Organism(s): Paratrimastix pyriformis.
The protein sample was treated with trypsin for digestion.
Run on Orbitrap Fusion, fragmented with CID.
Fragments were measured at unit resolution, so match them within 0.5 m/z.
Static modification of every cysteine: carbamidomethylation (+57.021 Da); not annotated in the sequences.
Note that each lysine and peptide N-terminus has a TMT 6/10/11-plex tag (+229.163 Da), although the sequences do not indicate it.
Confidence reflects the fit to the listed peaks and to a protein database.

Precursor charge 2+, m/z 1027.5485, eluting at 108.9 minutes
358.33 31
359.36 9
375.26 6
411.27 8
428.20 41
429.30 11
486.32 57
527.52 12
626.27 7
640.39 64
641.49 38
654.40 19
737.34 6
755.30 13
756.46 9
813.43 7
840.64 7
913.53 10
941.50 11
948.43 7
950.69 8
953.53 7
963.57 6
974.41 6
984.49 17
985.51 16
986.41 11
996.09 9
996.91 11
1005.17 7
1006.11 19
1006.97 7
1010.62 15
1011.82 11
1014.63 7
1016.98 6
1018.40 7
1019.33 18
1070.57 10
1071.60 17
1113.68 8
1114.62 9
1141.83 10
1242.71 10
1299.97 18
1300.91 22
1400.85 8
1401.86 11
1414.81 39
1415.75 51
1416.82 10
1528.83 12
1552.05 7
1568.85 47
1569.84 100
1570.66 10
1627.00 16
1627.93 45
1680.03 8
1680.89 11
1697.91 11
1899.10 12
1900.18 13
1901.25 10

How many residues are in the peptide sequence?
It has 17 residues.

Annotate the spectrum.
y4+ 428.20 | y5+ 527.52 | y6+ 640.39 | y9+ 913.53 | y10+ 984.49 | y11+ 1113.68 | y13+ 1400.85 | y15+ 1568.85 | b1+ 358.33 | b2+ 486.32 | b4+ 654.40 | b6+ 941.50 | b7+ 1070.57 | b8+ 1141.83 | b9+ 1242.71 | b11+ 1414.81 | b13+ 1627.00 | y4-NH3+ 411.27 | a4+ 626.27 | y7+ or b5+ 755.30 | y12+ or b10+ 1299.97 | prec-H2O++ 1018.40 | b1+ M+1 359.36 | y4+ M+1 429.30

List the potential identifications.
QQPATWEATGDLVPVGR
Confidence: 99%

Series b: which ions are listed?
b1, b2, b4, b6, b7, b8, b9, b11 and b13.

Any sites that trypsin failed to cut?
None present.